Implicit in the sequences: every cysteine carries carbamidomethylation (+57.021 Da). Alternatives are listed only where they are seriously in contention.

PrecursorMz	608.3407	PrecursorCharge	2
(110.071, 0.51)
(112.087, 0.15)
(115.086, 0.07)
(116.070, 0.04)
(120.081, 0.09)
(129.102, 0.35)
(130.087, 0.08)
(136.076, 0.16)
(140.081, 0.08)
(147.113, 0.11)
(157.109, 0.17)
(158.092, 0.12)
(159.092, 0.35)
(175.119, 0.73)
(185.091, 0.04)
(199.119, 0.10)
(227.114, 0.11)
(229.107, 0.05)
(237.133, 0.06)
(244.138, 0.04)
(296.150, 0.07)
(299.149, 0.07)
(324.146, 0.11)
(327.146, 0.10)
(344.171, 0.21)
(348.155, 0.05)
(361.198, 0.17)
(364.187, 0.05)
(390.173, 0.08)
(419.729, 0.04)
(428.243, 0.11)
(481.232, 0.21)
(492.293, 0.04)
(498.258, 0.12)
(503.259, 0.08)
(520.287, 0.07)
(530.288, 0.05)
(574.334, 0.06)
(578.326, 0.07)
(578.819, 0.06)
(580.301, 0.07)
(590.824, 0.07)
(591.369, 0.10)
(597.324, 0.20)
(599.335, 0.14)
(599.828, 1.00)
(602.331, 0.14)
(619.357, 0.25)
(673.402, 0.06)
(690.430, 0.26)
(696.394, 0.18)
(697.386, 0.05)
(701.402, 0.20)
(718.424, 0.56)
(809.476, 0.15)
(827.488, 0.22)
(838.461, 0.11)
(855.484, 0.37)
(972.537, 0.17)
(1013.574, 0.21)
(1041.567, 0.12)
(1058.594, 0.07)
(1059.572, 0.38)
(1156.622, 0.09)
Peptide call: RSYLVVHWR (0.99)
Modifications: none; Formula: C57H86N18O12; Error: -0.3 ppm; Neutral mass: 1214.667 Da
Peak assignments: y1+ 175.119, y2+ 361.198, y3+ 498.258, y4+ 597.324, y5+ 696.394, y6+ 809.476, y7+ 972.537, y8+ 1059.572, y8++ 530.288, b2+ 244.138, b4+ 520.287, b5+ 619.357, b6+ 718.424, b7+ 855.484, b7++ 428.243, b8+ 1041.567, y1-H2O+ 157.109, y1-NH3+ 158.092, y2-NH3+ 344.171, y3-NH3+ 481.232, y4-NH3+ 580.301, b2-NH3+ 227.114, b3-NH3+ 390.173, b4-NH3+ 503.259, b5-NH3+ 602.331, b6-NH3+ 701.402, b7-NH3+ 838.461, b7-NH3++ 419.729, a4+ 492.293, a6+ 690.430, a7+ 827.488, p-H2O++ 599.335, p-NH3++ 599.828, internal VH 237.133, internal HW-CO 296.150, internal HW 324.146, internal SYL 364.187, H immonium 110.071, R-NH3 immonium 112.087, Y immonium 136.076, W immonium 159.092

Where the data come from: The sample: run type: standard. MS2 fragmentation method: HCD. The peptides are synthetic standards.